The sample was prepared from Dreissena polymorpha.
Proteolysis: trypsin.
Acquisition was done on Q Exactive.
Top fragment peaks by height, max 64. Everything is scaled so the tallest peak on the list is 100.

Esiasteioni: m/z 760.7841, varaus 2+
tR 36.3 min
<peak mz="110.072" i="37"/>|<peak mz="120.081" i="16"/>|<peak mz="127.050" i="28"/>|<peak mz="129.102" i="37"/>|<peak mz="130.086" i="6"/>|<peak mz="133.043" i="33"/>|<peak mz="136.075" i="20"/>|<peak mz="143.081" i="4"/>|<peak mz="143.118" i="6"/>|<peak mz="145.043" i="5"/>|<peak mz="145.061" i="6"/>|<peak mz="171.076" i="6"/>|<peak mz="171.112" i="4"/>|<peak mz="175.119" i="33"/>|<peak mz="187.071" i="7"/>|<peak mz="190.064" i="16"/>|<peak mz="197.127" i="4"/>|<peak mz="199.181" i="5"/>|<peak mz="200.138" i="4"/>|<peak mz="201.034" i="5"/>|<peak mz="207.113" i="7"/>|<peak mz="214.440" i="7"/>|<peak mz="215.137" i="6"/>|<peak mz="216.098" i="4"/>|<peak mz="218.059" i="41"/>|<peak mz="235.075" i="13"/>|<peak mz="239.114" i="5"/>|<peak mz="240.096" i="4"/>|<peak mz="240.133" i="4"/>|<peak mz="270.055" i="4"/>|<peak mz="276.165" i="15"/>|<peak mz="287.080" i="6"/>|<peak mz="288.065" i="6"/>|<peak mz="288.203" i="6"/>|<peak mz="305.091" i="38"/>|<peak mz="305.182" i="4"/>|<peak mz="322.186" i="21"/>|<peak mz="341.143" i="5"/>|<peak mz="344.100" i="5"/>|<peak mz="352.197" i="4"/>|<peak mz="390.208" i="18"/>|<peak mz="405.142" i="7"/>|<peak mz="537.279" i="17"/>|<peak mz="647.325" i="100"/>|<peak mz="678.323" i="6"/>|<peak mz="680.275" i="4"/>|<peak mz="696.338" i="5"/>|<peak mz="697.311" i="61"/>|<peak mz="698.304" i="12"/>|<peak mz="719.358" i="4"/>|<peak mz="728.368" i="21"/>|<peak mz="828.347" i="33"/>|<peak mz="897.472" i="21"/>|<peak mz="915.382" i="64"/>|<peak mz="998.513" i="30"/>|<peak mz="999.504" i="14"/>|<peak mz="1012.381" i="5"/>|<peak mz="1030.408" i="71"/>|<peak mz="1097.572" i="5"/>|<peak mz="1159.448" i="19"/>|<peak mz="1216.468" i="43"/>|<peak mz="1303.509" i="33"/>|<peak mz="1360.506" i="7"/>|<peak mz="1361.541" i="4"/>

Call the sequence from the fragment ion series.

From precursor m/z 760.7841 and charge 2+, the neutral mass comes to 1519.554 Da.

y-ion series, C-terminus onward, starting at 19.018 (water plus a proton):
y1 175.119: +156.101 = R
y2 276.165: +101.046 = T
y3 390.208: +114.043 = N
y4 537.279: +147.071 = F
y5 697.311: +160.032 = C(+57.02)
y6 828.347: +131.036 = M
y7 915.382: +87.035 = S
y8 1030.408: +115.026 = D
y9 1159.448: +129.040 = E
y10 1216.468: +57.020 = G
y11 1303.509: +87.041 = S
Spacing between the final y ion and MH+: 217.05 = a mass that would fit C(+57.02) + G

Start at 1.007 (a proton) and follow the b series from the N-terminus:
b2 218.059: +217.052 = a mass that would fit C(+57.02) + G
b3 305.091: +87.032 = S

Partial sequence: <217.052>SGEDSMC[Carbamidomethyl]FNTR.

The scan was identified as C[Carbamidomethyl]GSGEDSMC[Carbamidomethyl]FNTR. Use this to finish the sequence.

The gap of 217.052 is C[Carbamidomethyl]G, calculated 217.052.
Peptide mass: 1519.549 Da (calculated).

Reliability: 0.99
Fragment assignments:
m/z 120.081: Imm-F
m/z 127.050: internal GS-H2O
m/z 133.043: a1
m/z 145.061: internal GS
m/z 175.119: y1
m/z 187.071: internal GE
m/z 190.064: a2
m/z 216.098: internal NT
m/z 218.059: b2
m/z 276.165: y2
m/z 287.080: b3-H2O
m/z 305.091: b3
m/z 344.100: b4-H2O
m/z 390.208: y3
m/z 537.279: y4
m/z 680.275: y5-NH3
m/z 697.311: y5
m/z 828.347: y6
m/z 915.382: y7
m/z 1012.381: y8-H2O
m/z 1030.408: y8
m/z 1159.448: y9
m/z 1216.468: y10
m/z 1303.509: y11
m/z 1360.506: y12